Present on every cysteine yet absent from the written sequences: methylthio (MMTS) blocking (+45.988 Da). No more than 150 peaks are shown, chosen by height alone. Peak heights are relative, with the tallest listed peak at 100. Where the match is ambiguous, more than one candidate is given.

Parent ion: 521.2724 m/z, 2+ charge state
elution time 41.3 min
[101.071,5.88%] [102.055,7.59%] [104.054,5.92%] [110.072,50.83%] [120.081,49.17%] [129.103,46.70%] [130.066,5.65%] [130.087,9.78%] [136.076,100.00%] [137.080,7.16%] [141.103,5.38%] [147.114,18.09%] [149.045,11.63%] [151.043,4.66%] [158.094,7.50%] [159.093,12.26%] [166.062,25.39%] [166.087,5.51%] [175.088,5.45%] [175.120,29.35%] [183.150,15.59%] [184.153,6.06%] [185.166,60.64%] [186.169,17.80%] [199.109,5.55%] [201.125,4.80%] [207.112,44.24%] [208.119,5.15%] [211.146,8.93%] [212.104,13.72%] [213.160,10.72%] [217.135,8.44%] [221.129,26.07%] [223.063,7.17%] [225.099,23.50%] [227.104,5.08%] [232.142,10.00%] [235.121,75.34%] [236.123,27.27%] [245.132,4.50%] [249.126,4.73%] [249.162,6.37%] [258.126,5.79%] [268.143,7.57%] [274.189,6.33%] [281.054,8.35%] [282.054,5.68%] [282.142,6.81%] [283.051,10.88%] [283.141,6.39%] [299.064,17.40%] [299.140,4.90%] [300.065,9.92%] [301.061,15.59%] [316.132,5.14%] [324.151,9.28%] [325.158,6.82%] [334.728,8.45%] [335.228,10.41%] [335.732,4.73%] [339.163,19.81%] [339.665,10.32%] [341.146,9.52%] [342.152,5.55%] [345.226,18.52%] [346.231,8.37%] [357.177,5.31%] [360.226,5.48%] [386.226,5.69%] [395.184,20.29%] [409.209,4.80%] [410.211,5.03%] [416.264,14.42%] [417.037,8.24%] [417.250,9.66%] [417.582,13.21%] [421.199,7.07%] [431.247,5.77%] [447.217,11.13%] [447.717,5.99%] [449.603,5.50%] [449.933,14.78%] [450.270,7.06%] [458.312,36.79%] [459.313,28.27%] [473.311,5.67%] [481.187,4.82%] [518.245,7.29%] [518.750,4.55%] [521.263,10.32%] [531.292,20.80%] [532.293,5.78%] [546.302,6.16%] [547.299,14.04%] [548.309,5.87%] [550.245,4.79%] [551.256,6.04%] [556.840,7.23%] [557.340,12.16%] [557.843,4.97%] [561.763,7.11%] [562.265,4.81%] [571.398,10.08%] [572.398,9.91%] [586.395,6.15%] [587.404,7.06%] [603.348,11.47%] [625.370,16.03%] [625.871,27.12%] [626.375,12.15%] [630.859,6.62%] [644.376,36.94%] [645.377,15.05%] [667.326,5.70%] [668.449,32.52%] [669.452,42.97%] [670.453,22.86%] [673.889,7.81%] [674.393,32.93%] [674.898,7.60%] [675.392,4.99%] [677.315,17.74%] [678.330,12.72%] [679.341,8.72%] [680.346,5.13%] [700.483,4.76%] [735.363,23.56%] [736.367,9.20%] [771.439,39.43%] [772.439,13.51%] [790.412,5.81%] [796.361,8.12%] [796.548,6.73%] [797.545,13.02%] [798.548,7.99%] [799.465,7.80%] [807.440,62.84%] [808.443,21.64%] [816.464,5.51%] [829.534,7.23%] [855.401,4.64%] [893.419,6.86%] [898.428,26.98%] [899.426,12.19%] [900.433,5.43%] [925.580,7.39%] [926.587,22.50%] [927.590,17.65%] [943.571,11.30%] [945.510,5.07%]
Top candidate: AYYLDQIR
Confidence in the match: confident, 99%
Other candidates: n/a
Modifications: none; Error: +1.1 ppm; Protein's organism: Saccharomyces cerevisiae
Explained peaks: {"175.120": "y1", "416.264": "y3", "531.292": "y4", "644.376": "y5", "807.440": "y6", "158.094": "y1-NH3", "790.412": "y6-NH3", "207.112": "a2", "101.071": "imm. Q", "136.076": "imm. Y", "137.080": "imm. Y iso1", "532.293": "y4 iso1", "645.377": "y5 iso1", "808.443": "y6 iso1"}

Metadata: The sample was taken from Saccharomyces cerevisiae. Sample details: material: mitochondria; method: Orbitrap Exploris 480, DDA positive mode. Enzyme: trypsin.